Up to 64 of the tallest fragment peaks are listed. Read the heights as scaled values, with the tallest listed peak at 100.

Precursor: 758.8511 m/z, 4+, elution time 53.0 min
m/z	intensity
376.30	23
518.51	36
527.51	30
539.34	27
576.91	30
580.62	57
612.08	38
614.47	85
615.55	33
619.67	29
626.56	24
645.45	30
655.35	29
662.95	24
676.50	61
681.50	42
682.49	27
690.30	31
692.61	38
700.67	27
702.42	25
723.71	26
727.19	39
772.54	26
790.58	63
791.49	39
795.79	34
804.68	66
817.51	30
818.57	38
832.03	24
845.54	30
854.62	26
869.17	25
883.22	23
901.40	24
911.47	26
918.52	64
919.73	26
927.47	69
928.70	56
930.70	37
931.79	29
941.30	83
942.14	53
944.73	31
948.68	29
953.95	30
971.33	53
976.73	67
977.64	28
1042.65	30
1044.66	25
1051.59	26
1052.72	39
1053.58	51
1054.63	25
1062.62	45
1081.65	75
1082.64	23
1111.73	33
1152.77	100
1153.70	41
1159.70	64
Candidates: {"SSWQRGDTYAC(+71.04)VVMHEALHNHYTQK": "65%"}
Ion assignments:
mz,ion
376.30,y3
539.34,y4
576.91,b10^2+
645.45,b5
676.50,y5
702.42,b6
772.54,y6-H2O
790.58,y6
791.49,y6 M+1
804.68,y13^2+
817.51,b7
918.52,b8
927.47,y7
941.30,y15^2+
976.73,y16^2+
1044.66,b18-H2O^2+
1053.58,b18^2+
1081.65,b9
1082.64,b9 M+1
1111.73,y9
1152.77,b10
1153.70,b10 M+1

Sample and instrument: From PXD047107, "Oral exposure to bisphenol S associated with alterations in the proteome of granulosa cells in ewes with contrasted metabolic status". Derived from Ovis aries. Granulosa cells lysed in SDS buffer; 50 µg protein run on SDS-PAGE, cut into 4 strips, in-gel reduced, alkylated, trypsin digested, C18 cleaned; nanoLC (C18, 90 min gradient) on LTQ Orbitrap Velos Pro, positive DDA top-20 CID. Experimental condition: strain: Ile-de-France; material: granulosa cells from preovulatory follicles; fraction: gel band 2. The digest was prepared with trypsin. Instrument: LTQ Orbitrap Velos. Fragment masses are of low resolution, good to about 0.5 m/z.